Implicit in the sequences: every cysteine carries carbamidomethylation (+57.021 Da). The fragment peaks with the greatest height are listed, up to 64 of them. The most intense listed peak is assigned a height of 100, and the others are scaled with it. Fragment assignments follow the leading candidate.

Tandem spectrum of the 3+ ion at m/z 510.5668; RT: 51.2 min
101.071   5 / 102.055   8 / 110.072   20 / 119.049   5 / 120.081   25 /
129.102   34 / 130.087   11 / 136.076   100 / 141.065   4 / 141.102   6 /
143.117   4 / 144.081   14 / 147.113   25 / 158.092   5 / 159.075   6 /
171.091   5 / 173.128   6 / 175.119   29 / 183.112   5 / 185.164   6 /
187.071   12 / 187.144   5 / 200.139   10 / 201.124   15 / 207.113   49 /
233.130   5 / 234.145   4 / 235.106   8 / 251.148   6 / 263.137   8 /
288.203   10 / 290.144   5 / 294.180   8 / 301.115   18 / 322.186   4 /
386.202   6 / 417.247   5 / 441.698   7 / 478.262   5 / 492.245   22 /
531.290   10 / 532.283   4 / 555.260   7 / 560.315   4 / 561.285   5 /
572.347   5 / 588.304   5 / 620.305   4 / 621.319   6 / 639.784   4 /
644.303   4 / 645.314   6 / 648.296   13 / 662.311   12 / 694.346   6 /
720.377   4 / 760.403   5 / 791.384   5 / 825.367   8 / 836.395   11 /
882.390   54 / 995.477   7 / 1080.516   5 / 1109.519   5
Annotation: {"175.119": "y1", "290.144": "y2", "662.311": "y5", "825.367": "y6", "882.390": "y7", "441.698": "y7^2+", "995.477": "y8", "1109.519": "y9", "555.260": "y9^2+", "235.106": "b2", "648.296": "b6", "158.092": "y1-17", "644.303": "y5-18", "639.784": "y11-17^2+", "207.113": "a2", "159.075": "internal GE-28", "187.071": "internal GE", "301.115": "internal GEN", "102.055": "imm(E)", "136.076": "imm(Y)"}
Proposed sequence: AYGENIGYS[+27.9949]EKDR
Probability: 0.85
Other candidates: another sequence or form (0.15)
Calculated monoisotopic mass: 1528.6794 Da
Precursor mass error: -0.5 ppm
Cleavages seen: 8 of 12
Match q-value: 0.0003
Neutral mass: 1528.679 Da

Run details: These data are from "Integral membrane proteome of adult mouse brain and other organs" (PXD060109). Sample organism: Mus musculus. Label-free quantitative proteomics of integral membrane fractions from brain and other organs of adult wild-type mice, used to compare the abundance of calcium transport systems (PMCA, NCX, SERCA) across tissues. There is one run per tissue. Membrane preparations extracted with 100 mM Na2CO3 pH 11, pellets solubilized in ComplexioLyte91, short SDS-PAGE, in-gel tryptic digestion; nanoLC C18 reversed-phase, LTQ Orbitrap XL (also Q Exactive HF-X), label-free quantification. The sample: genotype: wild type; material: heart; extract: integral membrane fraction (carbonate-extracted); time: adult. Protease used: trypsin.